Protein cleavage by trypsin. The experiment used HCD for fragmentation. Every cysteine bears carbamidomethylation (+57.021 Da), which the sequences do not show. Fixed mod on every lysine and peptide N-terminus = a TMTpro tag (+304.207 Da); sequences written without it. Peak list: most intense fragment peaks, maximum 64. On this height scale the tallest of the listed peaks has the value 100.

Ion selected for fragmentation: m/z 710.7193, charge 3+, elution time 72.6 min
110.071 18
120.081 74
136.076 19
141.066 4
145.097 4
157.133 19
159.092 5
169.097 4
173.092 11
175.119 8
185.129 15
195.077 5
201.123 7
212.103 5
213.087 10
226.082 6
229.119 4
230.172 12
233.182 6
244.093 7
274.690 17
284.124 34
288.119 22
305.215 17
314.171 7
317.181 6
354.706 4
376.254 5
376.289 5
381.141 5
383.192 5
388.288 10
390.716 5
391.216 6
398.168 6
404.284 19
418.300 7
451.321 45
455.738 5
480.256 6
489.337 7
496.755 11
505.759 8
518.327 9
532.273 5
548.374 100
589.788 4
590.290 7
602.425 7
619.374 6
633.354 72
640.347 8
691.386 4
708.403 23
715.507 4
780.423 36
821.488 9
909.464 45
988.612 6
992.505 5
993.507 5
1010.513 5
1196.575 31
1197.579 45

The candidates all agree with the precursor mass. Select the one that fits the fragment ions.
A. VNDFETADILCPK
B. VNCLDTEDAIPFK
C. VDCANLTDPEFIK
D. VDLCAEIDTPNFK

It's A: VNDFETADILCPK. The matched b and y ions number 13 for A, 3 for B, 2 for C and 3 for D.

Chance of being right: 99%
Explained peaks:
ion	m/z
imm F	120.08
int TA-CO	145.10
int TA	173.09
int DI-CO	201.12
int DI	229.12
y2 2+	274.69
int TAD	288.12
whole tag	305.22
y3 2+	354.71
a1	376.29
b1	404.28
y1	451.32
b2	518.33
y2	548.37
b3	633.35
y3	708.40
b4	780.42
y4	821.49
b5	909.46
b6-H2O	992.51
b6-H2O iso1	993.51
b6	1010.51
b8	1196.58
b8 iso1	1197.58